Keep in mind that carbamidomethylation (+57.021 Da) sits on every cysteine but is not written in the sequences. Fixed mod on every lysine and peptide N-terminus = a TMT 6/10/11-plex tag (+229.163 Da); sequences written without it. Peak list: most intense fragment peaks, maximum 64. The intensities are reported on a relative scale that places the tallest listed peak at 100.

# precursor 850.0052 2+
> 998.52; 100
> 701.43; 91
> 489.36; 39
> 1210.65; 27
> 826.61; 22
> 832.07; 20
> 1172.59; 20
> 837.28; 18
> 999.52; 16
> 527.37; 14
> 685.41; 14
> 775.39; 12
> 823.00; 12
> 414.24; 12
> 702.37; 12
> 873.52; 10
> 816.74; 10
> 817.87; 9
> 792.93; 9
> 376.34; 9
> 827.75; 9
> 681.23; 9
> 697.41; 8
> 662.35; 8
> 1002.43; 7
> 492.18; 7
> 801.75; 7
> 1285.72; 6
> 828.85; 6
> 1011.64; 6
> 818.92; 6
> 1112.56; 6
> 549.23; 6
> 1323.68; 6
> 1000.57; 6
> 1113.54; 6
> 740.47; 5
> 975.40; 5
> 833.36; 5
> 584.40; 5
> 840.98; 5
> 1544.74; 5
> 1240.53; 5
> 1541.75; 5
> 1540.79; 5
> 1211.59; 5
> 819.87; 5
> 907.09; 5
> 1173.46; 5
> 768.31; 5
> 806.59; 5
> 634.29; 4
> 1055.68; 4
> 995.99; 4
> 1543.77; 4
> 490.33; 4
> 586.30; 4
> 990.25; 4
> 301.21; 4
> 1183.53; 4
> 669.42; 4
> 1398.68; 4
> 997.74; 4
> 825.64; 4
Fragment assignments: 301.21: b1; 376.34: y1; 414.24: b2; 489.36: y2; 490.33: y2 isotope; 527.37: b3; 584.40: b4; 586.30: y3-H2O; 669.42: a5; 697.41: b5; 701.43: y4; 702.37: y4 isotope; 826.61: b6; 827.75: b6 isotope; 840.98: precursor-H2O^2+; 873.52: y6; 998.52: b8; 999.52: b8 isotope; 1002.43: y7; 1172.59: y9; 1173.46: y9 isotope; 1210.65: b10; 1211.59: b10 isotope; 1285.72: y10; 1323.68: b11; 1398.68: y11
Best match: ALIGLEGDPDLK [confident, 99%]
Mods: only the fixed ones
Molecular formula: C71[13C]8H133N15[15N]2O23
Calculated monoisotopic mass: 1697.9969 Da
Matched intensity: 63%
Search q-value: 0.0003
From protein: General transcription factor 3C polypeptide 1 (Gtf3c1, Q8K284)
Protein positions: 161-172

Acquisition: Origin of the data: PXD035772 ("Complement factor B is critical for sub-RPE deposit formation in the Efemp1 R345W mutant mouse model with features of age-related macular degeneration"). Sample: Mus musculus. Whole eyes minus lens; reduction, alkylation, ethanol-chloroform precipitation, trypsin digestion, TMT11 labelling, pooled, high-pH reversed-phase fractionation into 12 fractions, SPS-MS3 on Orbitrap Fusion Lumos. The digest was prepared with trypsin. The mass spectrometer used was Orbitrap Fusion Lumos, with CID as the fragmentation method. The fragment scans are low resolution (about ±0.5 m/z).